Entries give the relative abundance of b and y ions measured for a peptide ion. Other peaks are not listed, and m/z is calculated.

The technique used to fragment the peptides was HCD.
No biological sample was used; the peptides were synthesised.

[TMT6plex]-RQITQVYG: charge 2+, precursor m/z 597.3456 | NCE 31
| 239.103 | 300 | y2
| 338.171 | 20 | y3
| 364.734 | 60 | b4^2
| 386.271 | 30 | b1
| 428.764 | 919 | b5^2
| 478.298 | 999 | b6^2
| 514.330 | 20 | b2
| 559.830 | 629 | b7^2
| 627.414 | 50 | b3
| 728.462 | 60 | b4
| 856.520 | 440 | b5
| 955.589 | 400 | b6

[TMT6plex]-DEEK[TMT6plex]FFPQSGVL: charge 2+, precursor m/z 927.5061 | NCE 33
| 231.170 | 30 | y2
| 345.197 | 130 | b1
| 375.224 | 10 | y4
| 474.240 | 70 | b2
| 600.335 | 370 | y6
| 603.282 | 80 | b3
| 627.842 | 839 | b6^2
| 676.369 | 130 | b7^2
| 740.398 | 649 | b8^2
| 747.404 | 60 | y7
| 783.914 | 420 | b9^2
| 812.425 | 999 | b10^2
| 861.959 | 859 | b11^2
| 960.540 | 80 | b4
| 1107.609 | 180 | b5
| 1251.730 | 20 | y9
| 1254.677 | 310 | b6
| 1380.772 | 10 | y10
| 1479.788 | 10 | b8
| 1509.815 | 20 | y11

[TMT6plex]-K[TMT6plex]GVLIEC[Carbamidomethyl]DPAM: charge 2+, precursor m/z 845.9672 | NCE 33
| 150.058 | 10 | y1
| 221.095 | 40 | y2
| 318.148 | 290 | y3
| 433.175 | 30 | y4
| 485.347 | 140 | b5^2
| 549.868 | 160 | b6^2
| 587.428 | 50 | b1
| 629.883 | 70 | b7^2
| 644.450 | 20 | b2
| 687.397 | 999 | b8^2
| 735.923 | 60 | b9^2
| 743.518 | 50 | b3
| 771.442 | 90 | b10^2
| 856.602 | 60 | b4
| 969.686 | 40 | b5
| 1098.729 | 40 | b6
| 1258.759 | 10 | b7
| 1373.786 | 90 | b8

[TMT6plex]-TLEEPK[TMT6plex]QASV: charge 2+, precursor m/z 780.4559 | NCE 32
| 331.218 | 210 | b1
| 444.302 | 210 | b2
| 573.345 | 230 | b3
| 578.853 | 190 | b6^2
| 642.882 | 340 | b7^2
| 678.400 | 380 | b8^2
| 702.387 | 430 | b4
| 721.916 | 999 | b9^2
| 858.525 | 410 | y6
| 987.567 | 190 | y7
| 1116.610 | 130 | y8
| 1229.694 | 60 | y9

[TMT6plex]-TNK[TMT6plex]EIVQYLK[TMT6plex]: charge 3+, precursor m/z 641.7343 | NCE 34
| 331.218 | 60 | b1
| 376.276 | 360 | y1
| 401.763 | 60 | b3^2
| 445.261 | 30 | b2
| 466.284 | 689 | b4^2
| 489.360 | 290 | y2
| 522.826 | 669 | b5^2
| 572.361 | 529 | b6^2
| 636.390 | 999 | b7^2
| 652.423 | 350 | y3
| 717.922 | 220 | b8^2
| 739.971 | 20 | y8^2
| 774.464 | 90 | b9^2
| 780.482 | 270 | y4
| 796.992 | 60 | y9^2
| 879.550 | 180 | y5
| 931.561 | 50 | b4
| 992.634 | 40 | y6
| 1044.645 | 40 | b5
| 1121.677 | 10 | y7
| 1143.714 | 30 | b6
| 1271.772 | 10 | b7

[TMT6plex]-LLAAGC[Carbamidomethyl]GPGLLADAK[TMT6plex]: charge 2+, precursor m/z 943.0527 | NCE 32
| 343.254 | 460 | b1
| 376.276 | 210 | y1
| 447.313 | 999 | y2
| 456.338 | 470 | b2
| 507.313 | 10 | y8^2
| 527.375 | 500 | b3
| 535.824 | 10 | y9^2
| 562.340 | 190 | y3
| 598.413 | 380 | b4
| 633.377 | 220 | y4
| 655.434 | 160 | b5
| 746.461 | 190 | y5
| 771.929 | 20 | y14^2
| 815.465 | 200 | b6
| 859.545 | 50 | y6
| 872.486 | 190 | b7
| 916.567 | 30 | y7
| 1013.619 | 170 | y8
| 1026.560 | 60 | b9
| 1070.641 | 200 | y9
| 1139.644 | 110 | b10
| 1230.671 | 70 | y10
| 1252.729 | 90 | b11
| 1287.693 | 210 | y11
| 1323.766 | 50 | b12
| 1358.730 | 160 | y12
| 1429.767 | 150 | y13
| 1438.793 | 240 | b13
| 1509.830 | 30 | b14
| 1542.851 | 100 | y14

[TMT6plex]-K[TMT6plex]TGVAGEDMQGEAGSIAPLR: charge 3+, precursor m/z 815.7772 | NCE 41
| 175.119 | 310 | y1
| 294.218 | 50 | b1^2
| 344.742 | 40 | b2^2
| 373.252 | 240 | b3^2
| 385.256 | 220 | y3
| 422.786 | 250 | b4^2
| 456.293 | 160 | y4
| 458.305 | 150 | b5^2
| 486.816 | 110 | b6^2
| 551.337 | 170 | b7^2
| 569.377 | 60 | y5
| 587.428 | 100 | b1
| 608.851 | 999 | b8^2
| 656.409 | 90 | y6
| 674.371 | 100 | b9^2
| 713.430 | 180 | y7
| 738.400 | 100 | b10^2
| 745.497 | 100 | b3
| 766.911 | 60 | b11^2
| 784.468 | 240 | y8
| 831.432 | 50 | b12^2
| 844.566 | 80 | b4
| 913.510 | 60 | y9
| 970.532 | 250 | y10
| 1098.590 | 60 | y11
| 1216.694 | 110 | b8
| 1229.631 | 40 | y12

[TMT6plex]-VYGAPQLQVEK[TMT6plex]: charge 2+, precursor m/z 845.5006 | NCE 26
| 329.239 | 609 | b1
| 376.276 | 370 | y1
| 487.298 | 10 | y6^2
| 492.302 | 320 | b2
| 505.318 | 260 | y2
| 535.824 | 140 | y7^2
| 549.323 | 240 | b3
| 571.343 | 20 | y8^2
| 604.387 | 210 | y3
| 620.361 | 999 | b4
| 681.385 | 80 | y10^2
| 717.413 | 20 | b5
| 732.445 | 200 | y4
| 958.556 | 130 | b7
| 973.588 | 40 | y6
| 1070.641 | 919 | y7
| 1086.615 | 140 | b8
| 1141.678 | 90 | y8
| 1185.683 | 120 | b9
| 1198.699 | 250 | y9
| 1314.725 | 160 | b10
| 1361.763 | 390 | y10

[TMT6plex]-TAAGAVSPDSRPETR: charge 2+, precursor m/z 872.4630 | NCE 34
| 175.119 | 110 | y1
| 276.167 | 470 | y2
| 331.218 | 180 | b1
| 402.255 | 180 | b2
| 473.292 | 220 | b3
| 502.262 | 290 | y4
| 530.314 | 70 | b4
| 601.351 | 240 | b5
| 621.836 | 80 | b11^2
| 700.419 | 260 | b6
| 734.883 | 80 | b13^2
| 745.395 | 999 | y6
| 785.407 | 100 | b14^2
| 787.451 | 280 | b7
| 957.475 | 80 | y8
| 999.531 | 889 | b9
| 1044.507 | 50 | y9
| 1214.612 | 50 | y11
| 1242.664 | 150 | b11
| 1271.634 | 60 | y12
| 1342.671 | 70 | y13
| 1468.759 | 210 | b13
| 1569.807 | 70 | b14

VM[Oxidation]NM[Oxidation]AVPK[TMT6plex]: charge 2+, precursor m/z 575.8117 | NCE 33
| 247.111 | 60 | b2
| 361.154 | 60 | b3
| 376.276 | 40 | y1
| 452.760 | 10 | y6^2
| 473.328 | 999 | y2
| 508.189 | 40 | b4
| 526.278 | 10 | y7^2
| 572.397 | 120 | y3
| 579.227 | 90 | b5
| 643.434 | 120 | y4
| 678.295 | 30 | b6
| 790.469 | 20 | y5
| 904.512 | 60 | y6

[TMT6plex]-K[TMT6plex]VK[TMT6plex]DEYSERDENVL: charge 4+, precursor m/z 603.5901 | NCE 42
| 132.102 | 310 | y1
| 231.170 | 110 | y2
| 294.218 | 140 | b1^2
| 343.752 | 50 | b2^2
| 348.590 | 50 | b3^3
| 386.932 | 999 | b4^3
| 429.946 | 240 | b5^3
| 484.301 | 100 | b6^3
| 513.311 | 120 | b7^3
| 522.381 | 40 | b3^2
| 556.326 | 180 | b8^3
| 579.894 | 280 | b4^2
| 587.428 | 80 | b1
| 608.359 | 50 | b9^3
| 644.416 | 70 | b5^2
| 646.701 | 140 | b10^3
| 686.497 | 20 | b2
| 689.716 | 160 | b11^3
| 725.947 | 40 | b6^2
| 727.730 | 410 | b12^3
| 745.384 | 50 | y6
| 769.463 | 30 | b7^2
| 833.985 | 50 | b8^2
| 1124.522 | 50 | y9
| 1253.564 | 80 | y10